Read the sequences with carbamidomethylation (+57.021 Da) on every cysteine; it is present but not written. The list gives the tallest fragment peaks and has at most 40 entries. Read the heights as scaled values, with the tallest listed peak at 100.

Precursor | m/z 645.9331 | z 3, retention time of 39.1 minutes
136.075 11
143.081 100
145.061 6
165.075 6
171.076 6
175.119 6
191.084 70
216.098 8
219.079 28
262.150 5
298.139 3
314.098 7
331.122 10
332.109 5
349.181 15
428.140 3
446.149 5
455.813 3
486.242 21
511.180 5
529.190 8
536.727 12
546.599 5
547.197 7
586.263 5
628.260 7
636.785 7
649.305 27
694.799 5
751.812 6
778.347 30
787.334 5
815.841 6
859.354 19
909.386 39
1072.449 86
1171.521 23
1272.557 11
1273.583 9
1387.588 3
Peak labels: y8 at 1072.449, a2 at 191.084, y7 at 909.386, y6 at 778.347, b2 at 219.079, y5 at 649.305, y9 at 1171.521, y4 at 486.242, y15^2 at 859.354, y3 at 349.181, y8^2 at 536.727, immonium Y at 136.075, y10 at 1272.557, SGAD internal at 331.122, SGA internal at 216.098, y10^2 at 636.785, DDT-18 internal at 314.098, y12^2 at 751.812, y1 at 175.119, SG internal at 145.061, y14^2 at 815.841, y2 at 262.150, y9^2 at 586.263, DDT internal at 332.109, y13^2 at 787.334, y11 at 1387.588
Shortlist: {"SMSGADDTVYMEYHSSR": "99%"}
Mods: none
Formula: C79H118N22O31S2
Error: -0.0 ppm
Explained intensity: 73%
Cleavages seen: 15 of 16
Species: Homo sapiens
Precursor neutral mass: 1934.777 Da

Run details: Sample origin: Homo sapiens. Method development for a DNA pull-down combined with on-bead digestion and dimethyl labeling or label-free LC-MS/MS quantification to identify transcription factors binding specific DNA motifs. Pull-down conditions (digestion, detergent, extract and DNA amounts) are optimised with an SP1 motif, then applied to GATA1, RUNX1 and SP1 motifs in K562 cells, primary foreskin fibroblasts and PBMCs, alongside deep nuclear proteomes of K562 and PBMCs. The sample: strain: K562; treatment: none (nuclear proteome); extract: nuclear extract, FASP digest; method: label-free, SAX fractionation; fraction: SAX pH 4. Fragmentation used: HCD.